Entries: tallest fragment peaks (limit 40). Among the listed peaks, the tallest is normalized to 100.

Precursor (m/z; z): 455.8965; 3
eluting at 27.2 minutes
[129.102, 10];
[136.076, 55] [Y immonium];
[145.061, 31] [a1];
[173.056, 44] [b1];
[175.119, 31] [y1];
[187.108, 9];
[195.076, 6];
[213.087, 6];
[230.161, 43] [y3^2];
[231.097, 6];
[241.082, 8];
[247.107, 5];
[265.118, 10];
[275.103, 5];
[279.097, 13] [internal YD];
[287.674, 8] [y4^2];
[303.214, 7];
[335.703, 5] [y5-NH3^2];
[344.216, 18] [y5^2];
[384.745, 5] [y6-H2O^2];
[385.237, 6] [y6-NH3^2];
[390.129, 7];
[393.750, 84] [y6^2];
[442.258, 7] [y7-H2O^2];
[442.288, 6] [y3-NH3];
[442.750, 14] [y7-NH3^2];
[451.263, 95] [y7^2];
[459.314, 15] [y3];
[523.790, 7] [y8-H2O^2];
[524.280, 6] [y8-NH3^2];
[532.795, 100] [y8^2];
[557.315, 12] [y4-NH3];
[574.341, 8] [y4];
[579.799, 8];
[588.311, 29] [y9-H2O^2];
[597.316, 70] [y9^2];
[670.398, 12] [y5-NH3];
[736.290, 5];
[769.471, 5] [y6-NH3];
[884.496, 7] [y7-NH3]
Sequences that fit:
  (carb)-EEYDVLDKRR (99%)
Formula: C57H92N18O21
Calculated monoisotopic mass: 1364.6684 Da
Mass error: -0.6 ppm
Intensity explained: 89%
Observed mass: 1364.668 Da
Order not shown by the fragments: K8-R9

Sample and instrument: The sample derives from Homo sapiens. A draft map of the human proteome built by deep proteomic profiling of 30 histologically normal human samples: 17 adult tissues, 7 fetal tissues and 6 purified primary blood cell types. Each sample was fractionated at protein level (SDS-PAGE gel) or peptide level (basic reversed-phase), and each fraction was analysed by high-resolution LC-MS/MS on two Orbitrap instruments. Experimental condition: clinical group: histologically normal; time: adult; material: natural killer cells; extract: basic reversed-phase peptide fractionation; method: basic reversed-phase fractionation, LTQ Orbitrap Elite; fraction: 01. The protease here was trypsin. Fragmentation | HCD.